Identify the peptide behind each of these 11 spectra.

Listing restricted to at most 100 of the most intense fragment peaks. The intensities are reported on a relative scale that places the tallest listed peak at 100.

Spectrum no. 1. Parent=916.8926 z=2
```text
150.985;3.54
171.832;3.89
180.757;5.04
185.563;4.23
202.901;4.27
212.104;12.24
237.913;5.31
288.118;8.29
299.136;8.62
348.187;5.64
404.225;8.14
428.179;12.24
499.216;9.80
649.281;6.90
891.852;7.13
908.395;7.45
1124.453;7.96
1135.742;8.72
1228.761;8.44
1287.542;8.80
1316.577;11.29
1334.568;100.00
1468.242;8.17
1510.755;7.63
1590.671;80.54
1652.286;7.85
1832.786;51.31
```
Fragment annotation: 348.19 y3 +SNK, 649.28 y6 +ADD, 1334.57 y13, 212.10 b2 +PN, 299.14 b3 +S, 428.18 b4 +E, 499.22 b5 +A, 1832.79 prec, 288.12 int(SEA)
Leading candidate: PNSEAPLSGSEDADDSNK - probable, 90%

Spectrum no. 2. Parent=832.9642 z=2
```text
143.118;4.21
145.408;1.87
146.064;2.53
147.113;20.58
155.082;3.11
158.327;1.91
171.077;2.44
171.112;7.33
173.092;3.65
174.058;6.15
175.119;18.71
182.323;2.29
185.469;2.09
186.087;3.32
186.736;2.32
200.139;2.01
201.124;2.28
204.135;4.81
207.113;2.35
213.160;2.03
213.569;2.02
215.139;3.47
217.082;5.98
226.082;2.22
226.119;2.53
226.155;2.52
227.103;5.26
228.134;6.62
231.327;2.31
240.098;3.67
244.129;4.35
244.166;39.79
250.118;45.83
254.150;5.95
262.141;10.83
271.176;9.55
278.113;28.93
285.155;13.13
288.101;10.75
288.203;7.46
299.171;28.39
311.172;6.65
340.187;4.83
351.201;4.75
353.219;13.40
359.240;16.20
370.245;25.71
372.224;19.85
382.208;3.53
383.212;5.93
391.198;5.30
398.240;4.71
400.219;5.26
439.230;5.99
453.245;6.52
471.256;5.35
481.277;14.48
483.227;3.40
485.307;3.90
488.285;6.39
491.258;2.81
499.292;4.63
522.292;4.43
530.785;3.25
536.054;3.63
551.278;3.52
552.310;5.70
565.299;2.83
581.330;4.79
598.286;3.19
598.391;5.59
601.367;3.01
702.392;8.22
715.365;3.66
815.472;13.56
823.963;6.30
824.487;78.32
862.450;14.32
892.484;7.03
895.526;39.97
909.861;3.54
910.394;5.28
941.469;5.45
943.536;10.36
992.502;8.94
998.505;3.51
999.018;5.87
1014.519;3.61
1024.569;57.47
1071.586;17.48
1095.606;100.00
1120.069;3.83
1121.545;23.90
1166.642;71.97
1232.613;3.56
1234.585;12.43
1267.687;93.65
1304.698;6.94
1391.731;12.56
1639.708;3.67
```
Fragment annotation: 147.11 y1 +K, 244.17 y2 +P, 372.22 y4 +GA, 485.31 y5 +I, 598.39 y6 +I, 824.49 y8 +PE, 895.53 y9 +A, 1024.57 y10 +E, 1095.61 y11 +A, 1166.64 y12 +A, 1267.69 y13 +T, 171.11 b2 +VA, 228.13 b3 +G, 285.16 b4 +G, 398.24 b5 +L, 499.29 b6 +T, 226.16 y2-H2O, 481.28 b6-H2O, 552.31 b7-H2O, 143.12 a2, 200.14 a3, 370.25 a5, 823.96 prec-H2O++, 155.08 int(TA-H2O), 173.09 int(TA), 186.09 int(AGG), 215.14 int(LT), 226.12 int(GAP), 227.10 int(PE), 244.13 int(TAA), 299.17 int(AGGL), 340.19 int(PEI), 581.33 int(PEIIGA)
Leading candidate: VAGGLTAAEAPEIIGAPK - confident, 99%

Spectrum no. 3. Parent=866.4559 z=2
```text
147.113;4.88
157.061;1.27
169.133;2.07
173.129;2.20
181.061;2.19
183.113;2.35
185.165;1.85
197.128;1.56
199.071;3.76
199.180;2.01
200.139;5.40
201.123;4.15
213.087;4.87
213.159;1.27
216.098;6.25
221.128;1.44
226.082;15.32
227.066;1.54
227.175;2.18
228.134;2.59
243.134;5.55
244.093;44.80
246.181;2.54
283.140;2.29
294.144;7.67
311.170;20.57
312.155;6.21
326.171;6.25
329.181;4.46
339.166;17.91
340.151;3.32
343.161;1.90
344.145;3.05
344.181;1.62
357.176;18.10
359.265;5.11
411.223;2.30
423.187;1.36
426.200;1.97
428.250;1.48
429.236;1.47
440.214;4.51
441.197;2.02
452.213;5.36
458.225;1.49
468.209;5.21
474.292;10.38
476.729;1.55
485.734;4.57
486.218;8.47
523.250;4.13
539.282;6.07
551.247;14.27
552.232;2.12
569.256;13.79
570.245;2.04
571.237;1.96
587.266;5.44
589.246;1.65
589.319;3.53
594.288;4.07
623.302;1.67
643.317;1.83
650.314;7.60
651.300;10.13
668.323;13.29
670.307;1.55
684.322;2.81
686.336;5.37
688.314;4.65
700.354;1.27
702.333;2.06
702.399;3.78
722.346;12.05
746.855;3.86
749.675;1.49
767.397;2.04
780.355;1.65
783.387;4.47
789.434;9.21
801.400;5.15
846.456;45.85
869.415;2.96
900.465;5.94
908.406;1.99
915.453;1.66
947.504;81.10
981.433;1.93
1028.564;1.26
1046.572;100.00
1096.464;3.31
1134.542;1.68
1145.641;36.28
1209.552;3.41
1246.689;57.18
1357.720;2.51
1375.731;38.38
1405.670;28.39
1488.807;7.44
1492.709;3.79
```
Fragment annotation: 147.11 y1 +K, 246.18 y2 +V, 359.27 y3 +L, 474.29 y4 +D, 589.32 y5 +D, 702.40 y6 +L, 789.43 y7 +S, 846.46 y8 +G, 947.50 y9 +T, 1046.57 y10 +V, 1145.64 y11 +V, 1246.69 y12 +T, 1375.73 y13 +E, 1488.81 y14 +I, 244.09 b2 +EN, 357.18 b3 +I, 486.22 b4 +E, 587.27 b5 +T, 686.34 b6 +V, 1028.56 y10-H2O, 1357.72 y13-H2O, 226.08 b2-H2O, 227.07 b2-NH3, 339.17 b3-H2O, 340.15 b3-NH3, 468.21 b4-H2O, 569.26 b5-H2O, 570.25 b5-NH3, 668.32 b6-H2O, 767.40 b7-H2O, 216.10 a2, 329.18 a3, 458.23 a4, 173.13 int(TV-CO), 183.11 int(TV-H2O), 185.17 int(LV-CO), 200.14 int(NI-CO), 201.12 int(TV), 213.16 int(LV), 228.13 int(NI), 243.13 int(IE), 326.17 int(IET-H2O), 344.15 int(LDD), 344.18 int(IET), 429.24 int(ETVV)
Leading candidate: ENIETVVTGSLDDLVK - confident, 99%

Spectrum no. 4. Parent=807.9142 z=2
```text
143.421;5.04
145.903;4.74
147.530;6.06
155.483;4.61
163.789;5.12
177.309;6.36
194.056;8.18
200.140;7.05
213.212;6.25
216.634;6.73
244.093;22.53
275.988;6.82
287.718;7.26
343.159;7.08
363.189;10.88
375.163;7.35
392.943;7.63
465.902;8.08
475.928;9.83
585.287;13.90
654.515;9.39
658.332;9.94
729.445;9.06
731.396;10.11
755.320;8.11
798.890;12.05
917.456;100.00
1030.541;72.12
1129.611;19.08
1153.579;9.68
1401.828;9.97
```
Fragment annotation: 363.19 y3 +SEK, 731.40 y7, 917.46 y9 +GE, 1030.54 y10 +L, 1129.61 y11 +V, 585.29 b5, 244.09 int(DQ), 343.16 int(DQV)
Leading candidate: EIDQVLGEGPITSEK - probable, 90%

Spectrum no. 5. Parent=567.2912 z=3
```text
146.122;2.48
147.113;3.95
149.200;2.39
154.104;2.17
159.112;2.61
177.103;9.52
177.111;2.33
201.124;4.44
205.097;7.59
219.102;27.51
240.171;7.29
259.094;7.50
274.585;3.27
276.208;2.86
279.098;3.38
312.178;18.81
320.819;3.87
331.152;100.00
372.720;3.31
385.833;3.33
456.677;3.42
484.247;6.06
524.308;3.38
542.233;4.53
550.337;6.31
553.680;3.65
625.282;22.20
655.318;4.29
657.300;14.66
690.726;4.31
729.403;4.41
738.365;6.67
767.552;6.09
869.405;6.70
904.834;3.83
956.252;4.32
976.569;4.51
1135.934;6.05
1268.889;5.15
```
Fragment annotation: 147.11 y1 +K, 625.28 y5, 738.37 y6 +I, 869.41 y7 +M, 205.10 b2 +FG, 177.10 a2
Leading candidate: FGVVTEVVMIYDAEK - probable, 90%

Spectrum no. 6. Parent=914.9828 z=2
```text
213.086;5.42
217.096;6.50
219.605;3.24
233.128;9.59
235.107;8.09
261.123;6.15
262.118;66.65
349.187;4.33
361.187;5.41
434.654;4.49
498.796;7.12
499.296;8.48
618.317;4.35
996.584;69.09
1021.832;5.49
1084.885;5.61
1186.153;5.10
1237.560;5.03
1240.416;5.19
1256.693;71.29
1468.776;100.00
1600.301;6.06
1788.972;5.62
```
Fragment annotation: 996.58 y10, 498.80 y10++, 1256.69 y12 +PY, 1468.78 y14 +PD, 262.12 b2 +FN, 361.19 b3 +V, 213.09 int(PD), 233.13 int(PY-CO), 261.12 int(PY), 499.30 y10++ 13C
Leading candidate: FNVPDPYPGSTLVGLPR - probable, 90%

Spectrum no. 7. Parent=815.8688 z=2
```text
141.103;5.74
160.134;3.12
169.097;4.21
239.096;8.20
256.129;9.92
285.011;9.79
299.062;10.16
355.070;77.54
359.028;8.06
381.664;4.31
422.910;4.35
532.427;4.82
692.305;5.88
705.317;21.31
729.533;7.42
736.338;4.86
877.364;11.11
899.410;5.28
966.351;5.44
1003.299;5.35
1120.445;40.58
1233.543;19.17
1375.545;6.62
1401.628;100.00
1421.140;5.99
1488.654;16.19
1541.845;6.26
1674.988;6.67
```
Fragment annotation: 705.32 y7, 877.36 y9 +GD, 1120.45 y11 +DQ, 1233.54 y12 +L, 1401.63 y14 +PA, 1488.65 y15 +S, 692.31 y14-H2O++, 141.10 int(PA-CO), 169.10 int(PA), 256.13 int(ASP)
Leading candidate: AASPALDQGDGPSSSDR - probable, 90%

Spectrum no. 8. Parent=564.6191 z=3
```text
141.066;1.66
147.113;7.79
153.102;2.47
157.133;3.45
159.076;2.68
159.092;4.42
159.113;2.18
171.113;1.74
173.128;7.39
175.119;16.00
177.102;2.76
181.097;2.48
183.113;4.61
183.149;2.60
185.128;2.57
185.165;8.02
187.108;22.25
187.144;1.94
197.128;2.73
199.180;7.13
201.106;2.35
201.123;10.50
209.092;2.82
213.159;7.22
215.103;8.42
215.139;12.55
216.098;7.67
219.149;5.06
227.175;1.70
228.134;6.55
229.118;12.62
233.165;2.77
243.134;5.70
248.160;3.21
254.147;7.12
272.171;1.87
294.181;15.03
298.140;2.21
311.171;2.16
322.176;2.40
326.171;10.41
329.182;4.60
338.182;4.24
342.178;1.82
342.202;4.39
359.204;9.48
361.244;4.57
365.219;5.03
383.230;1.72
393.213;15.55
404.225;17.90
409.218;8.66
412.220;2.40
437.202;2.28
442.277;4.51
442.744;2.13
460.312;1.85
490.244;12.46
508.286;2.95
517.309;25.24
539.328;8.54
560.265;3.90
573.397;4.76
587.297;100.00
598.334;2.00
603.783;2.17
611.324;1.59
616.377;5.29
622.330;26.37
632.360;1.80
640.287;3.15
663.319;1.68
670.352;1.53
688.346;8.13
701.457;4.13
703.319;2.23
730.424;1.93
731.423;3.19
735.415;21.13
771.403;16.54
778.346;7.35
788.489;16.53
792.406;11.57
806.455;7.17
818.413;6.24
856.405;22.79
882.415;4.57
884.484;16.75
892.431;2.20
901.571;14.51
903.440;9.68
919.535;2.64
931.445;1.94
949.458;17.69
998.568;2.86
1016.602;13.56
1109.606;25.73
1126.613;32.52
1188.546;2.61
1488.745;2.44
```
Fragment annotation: 175.12 y1 +R, 272.17 y2 +P, 359.20 y3 +S, 490.24 y4 +M, 587.30 y5 +P, 688.35 y6 +T, 892.43 y8 +GF, 949.46 y9 +G, 215.10 b2 +DV, 342.18 y3-NH3, 931.45 y9-H2O, 298.14 b3-H2O, 187.11 a2, 311.17 int(TNL-H2O), 329.18 int(TNL)
Leading candidate: DVTNLTVGGFTPMSPR - confident, 99%

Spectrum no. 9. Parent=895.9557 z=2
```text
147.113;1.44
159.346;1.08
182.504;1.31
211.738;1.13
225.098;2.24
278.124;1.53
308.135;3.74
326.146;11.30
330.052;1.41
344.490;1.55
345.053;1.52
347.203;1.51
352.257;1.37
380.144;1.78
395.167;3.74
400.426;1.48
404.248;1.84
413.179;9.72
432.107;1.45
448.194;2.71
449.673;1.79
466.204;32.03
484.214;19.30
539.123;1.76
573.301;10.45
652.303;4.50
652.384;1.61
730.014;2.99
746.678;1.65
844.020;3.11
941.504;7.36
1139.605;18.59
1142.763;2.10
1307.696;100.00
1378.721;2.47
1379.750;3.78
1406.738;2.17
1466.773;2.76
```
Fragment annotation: 347.20 y3 +ATR, 573.30 y5 +PE, 941.50 y9, 1139.61 y11 +PT, 1307.70 y13 +PA, 1378.72 y14 +A, 326.15 b3 +STH, 413.18 b4 +S, 484.21 b5 +A, 652.30 b7 +PA, 308.14 b3-H2O, 395.17 b4-H2O, 466.20 b5-H2O, 225.10 int(HS)
Leading candidate: STHSAPAPTPTAVPEATR - probable, 90%

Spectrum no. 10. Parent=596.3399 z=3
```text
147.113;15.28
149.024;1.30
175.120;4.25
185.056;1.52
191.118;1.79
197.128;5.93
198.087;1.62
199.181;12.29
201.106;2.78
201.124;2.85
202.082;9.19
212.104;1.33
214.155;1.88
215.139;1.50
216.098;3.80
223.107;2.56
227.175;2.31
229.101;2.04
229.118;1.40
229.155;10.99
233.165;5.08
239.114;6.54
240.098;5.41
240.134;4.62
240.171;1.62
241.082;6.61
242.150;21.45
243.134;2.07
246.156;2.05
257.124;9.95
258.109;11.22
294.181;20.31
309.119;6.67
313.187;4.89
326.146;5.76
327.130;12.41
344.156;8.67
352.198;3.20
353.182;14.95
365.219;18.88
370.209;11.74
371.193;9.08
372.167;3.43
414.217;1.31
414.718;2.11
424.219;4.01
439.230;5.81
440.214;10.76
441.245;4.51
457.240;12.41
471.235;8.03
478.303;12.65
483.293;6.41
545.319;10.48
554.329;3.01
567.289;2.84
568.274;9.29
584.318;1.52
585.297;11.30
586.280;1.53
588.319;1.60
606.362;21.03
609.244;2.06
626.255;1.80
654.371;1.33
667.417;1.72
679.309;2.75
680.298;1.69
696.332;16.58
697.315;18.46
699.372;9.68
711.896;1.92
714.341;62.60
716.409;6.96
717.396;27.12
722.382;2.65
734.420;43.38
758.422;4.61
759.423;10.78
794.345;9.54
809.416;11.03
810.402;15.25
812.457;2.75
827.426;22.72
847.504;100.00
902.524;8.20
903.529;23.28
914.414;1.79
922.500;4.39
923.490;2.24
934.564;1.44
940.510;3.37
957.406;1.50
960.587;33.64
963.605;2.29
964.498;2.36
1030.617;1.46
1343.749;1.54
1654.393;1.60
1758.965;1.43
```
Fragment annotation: 147.11 y1 +K, 294.18 y2 +F, 365.22 y3 +A, 478.30 y4 +I, 606.36 y5 +Q, 734.42 y6 +Q, 847.50 y7 +L, 960.59 y8 +I, 216.10 b2 +QS, 344.16 b3 +Q, 457.24 b4 +L, 585.30 b5 +Q, 714.34 b6 +E, 827.43 b7 +L, 940.51 b8 +I, 717.40 y6-NH3, 198.09 b2-H2O, 326.15 b3-H2O, 327.13 b3-NH3, 439.23 b4-H2O, 440.21 b4-NH3, 567.29 b5-H2O, 568.27 b5-NH3, 696.33 b6-H2O, 697.32 b6-NH3, 809.42 b7-H2O, 810.40 b7-NH3, 922.50 b8-H2O, 923.49 b8-NH3, 199.18 int(LI-CO), 214.16 int(QL-CO), 215.14 int(EL-CO), 227.18 int(LI), 240.10 int(QE-H2O), 242.15 int(QL), 243.13 int(EL), 257.12 int(QQ), 258.11 int(QE), 313.19 int(QIA), 353.18 int(LQE-H2O), 370.21 int(QLQ), 371.19 int(LQE), 441.25 int(QQIA), 483.29 int(ILQQ)
Leading candidate: QSQLQELILQQIAFK - confident, 99%

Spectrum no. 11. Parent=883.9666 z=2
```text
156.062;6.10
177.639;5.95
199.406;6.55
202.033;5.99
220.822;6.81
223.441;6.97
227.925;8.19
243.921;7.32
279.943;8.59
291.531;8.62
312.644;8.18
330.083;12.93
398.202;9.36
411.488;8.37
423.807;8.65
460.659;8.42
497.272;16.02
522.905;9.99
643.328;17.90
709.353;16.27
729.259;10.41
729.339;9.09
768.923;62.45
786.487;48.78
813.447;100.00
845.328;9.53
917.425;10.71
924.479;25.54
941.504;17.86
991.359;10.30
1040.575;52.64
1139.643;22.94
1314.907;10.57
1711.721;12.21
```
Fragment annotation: 813.45 y9, 941.50 y10 +Q, 1040.58 y11 +V, 1139.64 y12 +V, 768.92 y17++, 924.48 y10-NH3, 709.35 b8-H2O, 398.20 int(PAGTA), 497.27 int(PAGTAV)
Leading candidate: ETPAGTAVVQGPGLAAEAK - probable, 90%

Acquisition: organism=Mus musculus. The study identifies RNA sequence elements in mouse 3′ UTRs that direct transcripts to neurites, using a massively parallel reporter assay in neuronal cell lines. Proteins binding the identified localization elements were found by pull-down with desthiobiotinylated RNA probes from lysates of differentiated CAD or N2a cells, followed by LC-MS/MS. Desthiobiotinylated in vitro transcribed RNA probes on streptavidin beads incubated with differentiated CAD or N2a cell lysate; eluates TCA-precipitated, microwave-assisted trypsin digestion; nanoAcquity UPLC with Q Exactive, HCD; MaxQuant label-free. Proteolytic enzyme: trypsin. These spectra were measured on Q Exactive HF. Processing: isotope clusters collapsed and converted to charge 1; other peaks left as measured.